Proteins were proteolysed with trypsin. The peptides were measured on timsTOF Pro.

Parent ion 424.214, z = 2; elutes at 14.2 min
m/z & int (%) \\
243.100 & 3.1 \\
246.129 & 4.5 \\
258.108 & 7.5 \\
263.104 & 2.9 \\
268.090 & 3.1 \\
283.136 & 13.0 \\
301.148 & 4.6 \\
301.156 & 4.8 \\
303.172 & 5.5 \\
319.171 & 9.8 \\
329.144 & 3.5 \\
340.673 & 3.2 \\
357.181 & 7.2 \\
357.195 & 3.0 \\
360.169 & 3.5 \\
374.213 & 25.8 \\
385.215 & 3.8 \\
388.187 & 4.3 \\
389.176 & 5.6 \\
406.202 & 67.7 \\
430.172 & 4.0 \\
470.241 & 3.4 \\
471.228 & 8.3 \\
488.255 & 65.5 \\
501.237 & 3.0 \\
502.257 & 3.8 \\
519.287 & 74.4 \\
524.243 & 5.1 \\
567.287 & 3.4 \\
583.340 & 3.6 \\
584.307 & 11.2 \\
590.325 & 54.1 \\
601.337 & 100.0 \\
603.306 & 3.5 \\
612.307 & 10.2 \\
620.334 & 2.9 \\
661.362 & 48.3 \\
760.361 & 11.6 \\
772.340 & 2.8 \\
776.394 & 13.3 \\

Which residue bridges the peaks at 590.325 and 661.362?
With a residue mass of 71.037, alanine (A) matches the gap of 71.037.

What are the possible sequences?
ADAALSSGR (secure)

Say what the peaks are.
y5: 519.287
y4: 406.202
y6: 590.325
y7: 661.362
y8: 776.394
y3: 319.171
b3: 258.108
y4-NH3: 389.176
a4: 301.148
y5-NH3: 502.257
b4: 329.144

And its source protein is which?
Small ribosomal subunit protein uS19 (rpsS, B8H4D8), residues 19 to 27.